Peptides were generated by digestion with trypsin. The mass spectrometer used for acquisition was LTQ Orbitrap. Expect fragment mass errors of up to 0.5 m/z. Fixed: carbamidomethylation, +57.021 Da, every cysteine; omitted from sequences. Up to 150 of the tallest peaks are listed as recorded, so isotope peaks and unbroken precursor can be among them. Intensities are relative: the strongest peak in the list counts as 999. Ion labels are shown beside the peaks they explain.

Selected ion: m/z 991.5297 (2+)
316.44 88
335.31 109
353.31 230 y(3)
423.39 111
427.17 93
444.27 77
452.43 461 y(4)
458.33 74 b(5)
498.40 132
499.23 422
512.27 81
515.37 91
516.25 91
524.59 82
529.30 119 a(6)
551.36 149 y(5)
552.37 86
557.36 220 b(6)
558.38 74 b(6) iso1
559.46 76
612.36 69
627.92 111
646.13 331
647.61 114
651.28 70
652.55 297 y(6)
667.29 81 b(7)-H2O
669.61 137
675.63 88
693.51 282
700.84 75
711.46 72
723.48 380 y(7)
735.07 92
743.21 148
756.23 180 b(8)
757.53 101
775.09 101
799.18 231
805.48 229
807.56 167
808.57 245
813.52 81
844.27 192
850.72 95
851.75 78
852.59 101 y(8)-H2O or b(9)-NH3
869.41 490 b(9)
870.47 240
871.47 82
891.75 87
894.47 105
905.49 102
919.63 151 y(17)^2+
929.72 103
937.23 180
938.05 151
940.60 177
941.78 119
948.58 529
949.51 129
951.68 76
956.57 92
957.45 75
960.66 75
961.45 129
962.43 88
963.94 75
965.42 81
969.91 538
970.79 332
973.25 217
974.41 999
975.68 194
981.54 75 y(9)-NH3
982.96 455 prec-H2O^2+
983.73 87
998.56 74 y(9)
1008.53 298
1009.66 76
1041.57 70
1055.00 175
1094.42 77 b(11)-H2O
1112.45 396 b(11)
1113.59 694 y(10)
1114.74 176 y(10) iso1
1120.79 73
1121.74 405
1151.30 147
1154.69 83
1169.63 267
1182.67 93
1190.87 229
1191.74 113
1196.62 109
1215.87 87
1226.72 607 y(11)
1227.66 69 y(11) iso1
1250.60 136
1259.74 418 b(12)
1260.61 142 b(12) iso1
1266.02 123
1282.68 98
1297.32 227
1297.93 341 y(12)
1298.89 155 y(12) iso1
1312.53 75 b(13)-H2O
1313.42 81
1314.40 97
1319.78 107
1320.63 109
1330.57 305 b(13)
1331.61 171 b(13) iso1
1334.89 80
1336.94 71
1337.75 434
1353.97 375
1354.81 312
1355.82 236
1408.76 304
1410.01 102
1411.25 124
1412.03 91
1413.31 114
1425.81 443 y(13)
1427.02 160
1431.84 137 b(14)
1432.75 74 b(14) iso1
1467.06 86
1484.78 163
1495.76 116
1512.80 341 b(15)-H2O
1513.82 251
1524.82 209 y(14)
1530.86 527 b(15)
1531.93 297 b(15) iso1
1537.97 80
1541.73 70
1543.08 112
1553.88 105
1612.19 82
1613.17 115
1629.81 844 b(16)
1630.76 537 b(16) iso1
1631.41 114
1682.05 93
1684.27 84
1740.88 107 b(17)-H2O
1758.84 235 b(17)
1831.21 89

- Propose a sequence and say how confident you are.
  SGELAVQALDQFATVVEAK[Label:13C(6)] [0.99]

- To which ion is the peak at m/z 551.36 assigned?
  At m/z 551.36 the ion is y(5), which denotes the last 5 residues (VVEAK), charge 1+.

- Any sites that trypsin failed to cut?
  None present.

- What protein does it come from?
  Very long-chain specific acyl-CoA dehydrogenase, mitochondrial (Acadvl, P50544), residues 533 to 551.